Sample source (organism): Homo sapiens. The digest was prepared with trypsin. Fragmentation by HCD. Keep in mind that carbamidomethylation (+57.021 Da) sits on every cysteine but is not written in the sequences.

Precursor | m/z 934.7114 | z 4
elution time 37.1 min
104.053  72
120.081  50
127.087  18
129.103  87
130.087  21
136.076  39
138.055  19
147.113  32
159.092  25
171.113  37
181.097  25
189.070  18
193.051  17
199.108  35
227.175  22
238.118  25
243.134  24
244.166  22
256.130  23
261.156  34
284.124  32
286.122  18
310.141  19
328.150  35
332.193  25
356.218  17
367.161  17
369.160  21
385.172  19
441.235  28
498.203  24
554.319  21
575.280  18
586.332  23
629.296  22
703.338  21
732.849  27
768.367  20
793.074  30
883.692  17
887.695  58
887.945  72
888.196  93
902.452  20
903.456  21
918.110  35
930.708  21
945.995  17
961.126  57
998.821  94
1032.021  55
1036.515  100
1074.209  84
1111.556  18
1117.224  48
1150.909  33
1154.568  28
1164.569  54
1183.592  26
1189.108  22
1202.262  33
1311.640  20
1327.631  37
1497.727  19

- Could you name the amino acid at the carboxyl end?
  Lysine, i.e. K.

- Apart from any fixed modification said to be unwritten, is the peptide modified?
  No, none.

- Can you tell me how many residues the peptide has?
  The peptide is 33 residues long.

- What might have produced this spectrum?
  MGPTELLIEMEDWKGDKVKAHYGGFTVQNEANK
Match confidence: 0.99

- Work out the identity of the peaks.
    104.053 imm(M)
  120.081 imm(F)
  129.103 y1-H2O
  130.087 y1-NH3
  136.076 imm(Y)
  147.113 y1
  159.092 imm(W)
  171.113 int. PT-CO
  181.097 int. PT-H2O
  189.070 b2
  199.108 int. PT
  227.175 int. LL
  238.118 int. GPT-H2O
  243.134 int. EL
  256.130 int. GPT
  261.156 y2
  286.122 b3
  310.141 int. PTE-H2O
  328.150 int. PTE
  332.193 y3
  356.218 int. ELL
  369.160 b4-H2O
  385.172 int. GPTE
  441.235 int. PTEL
  498.203 b5-H2O
  554.319 int. PTELL
  575.280 y5
  629.296 b6
  703.338 y6
  732.849 y13++
  768.367 y14++
  793.074 y21+++
  887.695 y31++++
  887.945 y31++++ isotope
  888.196 y31++++ 2nd isotope
  903.456 y8
  918.110 y24+++
  945.995 y17++
  961.126 y25+++
  998.821 y26+++
  1032.021 y19++
  1036.515 y27+++
  1074.209 y28+++
  1117.224 y29+++
  1150.909 y30+++
  1164.569 y11
  1189.108 y21++
  1202.262 y32+++
  1327.631 y12
  1497.727 y26++